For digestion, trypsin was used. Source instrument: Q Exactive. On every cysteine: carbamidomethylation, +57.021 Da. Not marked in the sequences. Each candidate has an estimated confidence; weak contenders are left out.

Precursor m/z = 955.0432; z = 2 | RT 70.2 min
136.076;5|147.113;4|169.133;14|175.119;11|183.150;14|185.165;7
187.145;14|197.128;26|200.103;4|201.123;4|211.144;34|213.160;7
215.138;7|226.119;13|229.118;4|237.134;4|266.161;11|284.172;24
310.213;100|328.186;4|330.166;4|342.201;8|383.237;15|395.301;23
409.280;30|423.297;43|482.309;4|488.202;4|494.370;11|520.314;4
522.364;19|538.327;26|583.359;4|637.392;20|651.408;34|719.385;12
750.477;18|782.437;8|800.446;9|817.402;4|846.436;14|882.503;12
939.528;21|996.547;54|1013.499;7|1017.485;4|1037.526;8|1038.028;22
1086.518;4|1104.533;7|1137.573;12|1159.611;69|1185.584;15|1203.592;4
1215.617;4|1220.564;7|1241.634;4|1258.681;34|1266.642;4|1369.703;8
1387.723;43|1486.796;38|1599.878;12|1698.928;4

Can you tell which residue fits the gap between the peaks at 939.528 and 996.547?
The gap amounts to 57.019; the matching residue is glycine (G) at residue mass 57.021.

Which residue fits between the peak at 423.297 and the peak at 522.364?
The gap is 99.067, which matches valine (V), residue mass 99.068.

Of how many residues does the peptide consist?
The peptide has 18 residues.

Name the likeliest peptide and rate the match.
LPVIVEVYGGPTTTVVHK
Confidence: 99%

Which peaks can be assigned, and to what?
147.11 is y1, 284.17 is y2, 383.24 is y3, 482.31 is y4, 583.36 is y5, 882.50 is y8, 939.53 is y9, 996.55 is y10, 1159.61 is y11, 1258.68 is y12, 1387.72 is y13, 1486.80 is y14, 1599.88 is y15, 800.45 is y15(2+), 211.14 is b2, 310.21 is b3, 423.30 is b4, 522.36 is b5, 651.41 is b6, 750.48 is b7, 266.16 is y2-18, 1369.70 is y13-18, 183.15 is a2, 395.30 is a4, 494.37 is a5, 169.13 is int PV-28, 185.17 is int VI-28, 197.13 is int PV, 201.12 is int TV, 213.16 is int VI, 229.12 is int VE, 237.13 is int VH, 328.19 is int VEV, 342.20 is int IVE, 409.28 is int PVIV, 538.33 is int PVIVE, 637.39 is int PVIVEV, 136.08 is imm(Y)

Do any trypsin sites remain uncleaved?
Zero.

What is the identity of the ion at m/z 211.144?
m/z 211.144 = b2; the first 2 residues (LP), charge 1+.